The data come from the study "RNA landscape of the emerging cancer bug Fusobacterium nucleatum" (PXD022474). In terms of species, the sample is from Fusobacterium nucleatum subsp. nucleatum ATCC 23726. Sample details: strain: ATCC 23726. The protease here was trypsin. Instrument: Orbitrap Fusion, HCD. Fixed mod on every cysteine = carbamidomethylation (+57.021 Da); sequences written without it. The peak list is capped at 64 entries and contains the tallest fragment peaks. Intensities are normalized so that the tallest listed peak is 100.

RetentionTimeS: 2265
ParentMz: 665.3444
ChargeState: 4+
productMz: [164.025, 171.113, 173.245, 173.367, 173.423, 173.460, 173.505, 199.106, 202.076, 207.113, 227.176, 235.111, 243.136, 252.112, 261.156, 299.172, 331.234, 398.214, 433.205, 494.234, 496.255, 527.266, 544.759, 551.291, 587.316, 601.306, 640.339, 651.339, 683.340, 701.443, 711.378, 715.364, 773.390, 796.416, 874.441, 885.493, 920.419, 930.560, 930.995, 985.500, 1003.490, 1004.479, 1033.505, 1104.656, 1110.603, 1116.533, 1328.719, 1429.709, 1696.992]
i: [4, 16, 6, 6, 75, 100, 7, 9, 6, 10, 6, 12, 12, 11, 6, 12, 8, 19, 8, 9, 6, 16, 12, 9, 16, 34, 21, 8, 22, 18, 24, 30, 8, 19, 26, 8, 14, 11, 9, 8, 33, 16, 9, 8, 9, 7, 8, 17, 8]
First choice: TPYAIAYHGNIVEILEYAIEHNK, probability 0.99
Explained intensity: 37%; Cleavages seen: 12 of 22; Taxon: Fusobacterium nucleatum; Measured neutral mass: 2657.348 Da; Order taken from the database: T1-P2, Y3-A4, I5-N10, V12-E13, N22-K23
Explained peaks: 171.11 = a2+; 199.11 = b2+; 261.16 = y2+; 398.21 = y3+; 433.21 = b4+; 494.23 = int. IEHN; 527.27 = y4+; 544.76 = b10++; 601.31 = b11++; 640.34 = y5+; 711.38 = y6+; 715.36 = b13++; 874.44 = y7+; 931.00 = y16-H2O++; 1003.49 = y8+; 1429.71 = b13+